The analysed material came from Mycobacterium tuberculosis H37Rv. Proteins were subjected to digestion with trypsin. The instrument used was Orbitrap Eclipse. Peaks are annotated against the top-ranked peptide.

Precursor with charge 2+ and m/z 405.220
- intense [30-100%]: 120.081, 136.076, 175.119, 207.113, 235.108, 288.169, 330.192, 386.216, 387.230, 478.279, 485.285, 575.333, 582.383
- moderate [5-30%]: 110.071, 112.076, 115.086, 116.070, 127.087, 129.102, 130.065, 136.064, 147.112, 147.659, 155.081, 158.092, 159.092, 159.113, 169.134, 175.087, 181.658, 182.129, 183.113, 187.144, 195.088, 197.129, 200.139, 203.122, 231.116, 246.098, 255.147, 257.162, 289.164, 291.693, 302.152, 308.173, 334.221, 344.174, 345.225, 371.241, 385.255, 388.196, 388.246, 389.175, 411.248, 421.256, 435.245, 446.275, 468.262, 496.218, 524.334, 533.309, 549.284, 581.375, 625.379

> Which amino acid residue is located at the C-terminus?
Arginine, R.

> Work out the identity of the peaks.
mz,ion
120.08,immonium F
127.09,int(PG-CO)
136.08,immonium Y
155.08,int(PG)
158.09,y(1)-NH3
175.12,y(1)
207.11,a(2)
235.11,b(2)
257.16,y(2)-NH3
288.17,y(5)^2
302.15,int(PGF)
421.26,y(3)
478.28,y(4)
575.33,y(5)

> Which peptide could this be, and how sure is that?
AYPGFVR
Certainty: 0.90
Likely interfering peptide: HGETAWSTLGR/3 at m/z 405.54, with b(2) 195.09, y(3) 345.23, y(4) 446.28, b(5) 496.22, y(5) 533.31